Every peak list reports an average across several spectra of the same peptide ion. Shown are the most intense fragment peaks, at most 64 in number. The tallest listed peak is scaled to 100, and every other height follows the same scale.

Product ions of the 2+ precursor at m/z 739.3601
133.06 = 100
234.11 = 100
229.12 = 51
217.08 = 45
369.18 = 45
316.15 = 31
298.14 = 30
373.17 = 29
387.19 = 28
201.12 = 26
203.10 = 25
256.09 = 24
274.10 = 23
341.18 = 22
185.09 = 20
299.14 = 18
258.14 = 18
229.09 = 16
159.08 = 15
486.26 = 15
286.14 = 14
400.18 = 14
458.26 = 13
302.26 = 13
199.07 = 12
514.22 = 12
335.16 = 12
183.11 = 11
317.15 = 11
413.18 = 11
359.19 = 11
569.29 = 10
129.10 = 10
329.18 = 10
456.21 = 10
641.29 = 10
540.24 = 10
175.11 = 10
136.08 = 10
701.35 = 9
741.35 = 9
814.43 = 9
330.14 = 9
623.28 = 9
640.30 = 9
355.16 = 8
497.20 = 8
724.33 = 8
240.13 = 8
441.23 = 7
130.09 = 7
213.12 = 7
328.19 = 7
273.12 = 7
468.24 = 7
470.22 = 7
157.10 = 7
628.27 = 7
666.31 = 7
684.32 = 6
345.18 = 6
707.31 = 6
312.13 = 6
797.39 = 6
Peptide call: LDSAVTNLNNTTTN [0.99]
Matched intensity: 71%
Protein's organism: Escherichia coli
Ions assigned: 133.06 y1, 234.11 y2, 335.16 y3, 229.12 b2, 316.15 b3, 387.19 b4, 486.26 b5, 701.35 b7, 814.43 b8, 217.08 y2-NH3, 317.15 y3-H2O, 298.14 b3-H2O, 369.18 b4-H2O, 468.24 b5-H2O, 569.29 b6-H2O, 684.32 b7-NH3, 201.12 a2, 359.19 a4, 458.26 a5, 159.08 internal SA, 175.11 internal TT-CO, 185.09 internal TT-H2O, 203.10 internal TT, 229.09 internal NN, 240.13 internal SAV-H2O, 256.09 internal DSA-H2O, 258.14 internal SAV, 274.10 internal DSA, 312.13 internal NNT-H2O, 329.18 internal TNL, 330.14 internal NNT, 373.17 internal DSAV

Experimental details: The sample is from Escherichia coli. Fragmentation = HCD.